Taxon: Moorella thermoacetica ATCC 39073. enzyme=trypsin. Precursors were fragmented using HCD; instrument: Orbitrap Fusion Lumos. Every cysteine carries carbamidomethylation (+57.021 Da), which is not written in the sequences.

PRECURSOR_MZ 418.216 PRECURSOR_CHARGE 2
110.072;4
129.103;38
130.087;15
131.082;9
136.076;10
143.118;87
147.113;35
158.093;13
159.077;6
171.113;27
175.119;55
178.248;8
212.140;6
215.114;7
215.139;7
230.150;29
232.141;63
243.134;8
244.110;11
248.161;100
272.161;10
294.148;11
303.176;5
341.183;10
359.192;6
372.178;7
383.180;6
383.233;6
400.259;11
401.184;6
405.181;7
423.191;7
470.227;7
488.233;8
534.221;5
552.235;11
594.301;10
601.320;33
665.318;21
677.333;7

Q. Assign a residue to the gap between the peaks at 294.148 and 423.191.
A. It works out to 129.043, which fits glutamate (E) (residue mass 129.043).

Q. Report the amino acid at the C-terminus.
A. Residue: lysine (K).

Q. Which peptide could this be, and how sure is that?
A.
#1 AVLEEM[Oxidation]K | 0.99

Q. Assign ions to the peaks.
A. 129.103: y1-18, 130.087: y1-17, 143.118: a2, 147.113: y1, 171.113: b2, 230.150: y2-64, 294.148: y2, 359.192: y3-64, 372.178: internal-LEE, 405.181: y3-18, 423.191: y3, 488.233: y4-64, 534.221: y4-18, 552.235: y4, 601.320: y5-64, 665.318: y5